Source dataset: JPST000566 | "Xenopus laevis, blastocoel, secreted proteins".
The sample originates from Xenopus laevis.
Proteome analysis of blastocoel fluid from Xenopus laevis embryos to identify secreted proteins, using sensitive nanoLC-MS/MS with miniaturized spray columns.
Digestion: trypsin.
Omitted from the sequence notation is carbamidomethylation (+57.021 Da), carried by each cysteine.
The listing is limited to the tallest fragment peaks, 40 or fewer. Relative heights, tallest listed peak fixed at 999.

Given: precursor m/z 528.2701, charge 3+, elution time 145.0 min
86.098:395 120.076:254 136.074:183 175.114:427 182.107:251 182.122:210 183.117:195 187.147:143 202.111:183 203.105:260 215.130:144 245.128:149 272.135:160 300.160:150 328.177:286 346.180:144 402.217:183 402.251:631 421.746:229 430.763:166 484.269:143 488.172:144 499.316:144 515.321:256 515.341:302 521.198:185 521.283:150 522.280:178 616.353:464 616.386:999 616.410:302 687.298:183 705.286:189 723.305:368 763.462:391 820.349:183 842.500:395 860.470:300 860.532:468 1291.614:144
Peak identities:
ion	m/z
y1 +R	175.114
y3 +LN	402.251
y4 +L	515.321
y5 +T	616.386
y6 +F	763.462
y7 +P	860.470
y7++	430.763
b2 +TT	203.105
b7	723.305
b8 +P	820.349
y2-NH3	272.135
y7-H2O	842.500
y7-H2O++	421.746
y11-H2O	1291.614
b7-H2O	705.286
p-H2O+++	522.280
int PF	245.128
int PFT	346.180
imm L/I	86.098
imm Y	136.074
What it could be: {"TTAGYNDPFTLLNR": "secure, 99%"}
Modifications: none
Chemical formula: C70H107N19O23
Theoretical neutral mass: 1581.7787 Da
Matched intensity: 58%